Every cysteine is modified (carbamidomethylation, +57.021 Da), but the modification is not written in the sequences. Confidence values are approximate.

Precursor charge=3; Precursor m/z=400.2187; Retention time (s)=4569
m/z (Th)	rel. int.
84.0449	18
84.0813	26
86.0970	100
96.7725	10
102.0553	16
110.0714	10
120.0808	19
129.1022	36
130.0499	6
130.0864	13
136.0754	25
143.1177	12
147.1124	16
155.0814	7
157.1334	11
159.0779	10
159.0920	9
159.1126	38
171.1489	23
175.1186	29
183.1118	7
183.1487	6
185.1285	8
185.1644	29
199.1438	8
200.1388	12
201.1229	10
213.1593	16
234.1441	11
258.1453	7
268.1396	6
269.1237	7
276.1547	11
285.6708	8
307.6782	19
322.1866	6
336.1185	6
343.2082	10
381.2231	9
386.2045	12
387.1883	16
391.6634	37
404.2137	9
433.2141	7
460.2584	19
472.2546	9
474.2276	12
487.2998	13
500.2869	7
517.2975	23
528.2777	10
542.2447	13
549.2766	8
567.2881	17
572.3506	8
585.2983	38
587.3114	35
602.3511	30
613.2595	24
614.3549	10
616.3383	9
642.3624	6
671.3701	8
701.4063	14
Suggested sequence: ERLEGPLQEK
Match confidence: secure, 99%
PTMs: none
Share of listed intensity explained: 42%
Backbone bonds with an ion: 6 of 9
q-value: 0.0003
Fragment assignments: 84.0449 (imm(E-H2O)); 84.0813 (imm(K-NH3)); 86.0970 (imm(L/I)); 102.0553 (a1); 129.1022 (y1-H2O); 130.0864 (y1-NH3); 147.1124 (y1); 258.1453 (y2-H2O); 268.1396 (b2-H2O); 269.1237 (b2-NH3); 276.1547 (y2); 307.6782 (y5++); 381.2231 (b3-H2O); 386.2045 (y3-H2O); 387.1883 (y3-NH3); 404.2137 (y3); 517.2975 (y4); 528.2777 (b4); 567.2881 (b5-H2O); 585.2983 (b5); 614.3549 (y5); 671.3701 (y6)

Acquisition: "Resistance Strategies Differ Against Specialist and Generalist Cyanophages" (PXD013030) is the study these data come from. Protein digestion was performed with trypsin. Fragmentation was carried out by HCD, with Q Exactive as the instrument.